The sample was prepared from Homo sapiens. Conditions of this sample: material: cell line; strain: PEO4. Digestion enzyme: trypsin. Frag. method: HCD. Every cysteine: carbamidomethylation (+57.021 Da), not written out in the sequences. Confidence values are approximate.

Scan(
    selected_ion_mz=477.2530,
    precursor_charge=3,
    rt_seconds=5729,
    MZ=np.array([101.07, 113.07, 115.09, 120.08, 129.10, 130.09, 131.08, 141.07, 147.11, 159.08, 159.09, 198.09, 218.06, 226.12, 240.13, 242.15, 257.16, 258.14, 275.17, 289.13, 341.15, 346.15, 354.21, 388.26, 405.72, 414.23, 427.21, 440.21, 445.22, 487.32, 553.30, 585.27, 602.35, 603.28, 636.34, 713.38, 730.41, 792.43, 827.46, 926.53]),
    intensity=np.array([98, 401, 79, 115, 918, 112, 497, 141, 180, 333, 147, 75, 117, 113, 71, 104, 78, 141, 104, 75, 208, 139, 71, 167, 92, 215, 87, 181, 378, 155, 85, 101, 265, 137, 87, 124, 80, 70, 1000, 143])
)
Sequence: GTGCKVPQDVLQK
How sure: confident, 99%
Modifications: only the fixed ones
Share of listed intensity explained: 82%
Bond coverage: 9 of 12
Source protein: Selenide, water dikinase 1 (SEPHS1, P49903)
Residues: 28-40
Precursor neutral mass: 1428.737 Da
Order not shown by the fragments: G1-T2, G3-K5
Peak identities:
827.46: y7
129.10: y1-H2O
131.08: a2
445.22: int GCKV
159.08: b2
602.35: y5
414.23: y7 2+
341.15: int PQD
440.21: int VPQD
147.11: y1
388.26: y3
487.32: y4
926.53: y8
258.14: y2-NH3
141.07: b2-H2O
346.15: int GCK
713.38: y6-NH3
218.06: int GC
226.12: int PQ
130.09: y1-NH3
242.15: int LQ
275.17: y2
101.07: imm. Q
405.72: y7-NH3 2+
636.34: y11 2+
553.30: int PQDVL
730.41: y6
257.16: y2-H2O
198.09: b3-H2O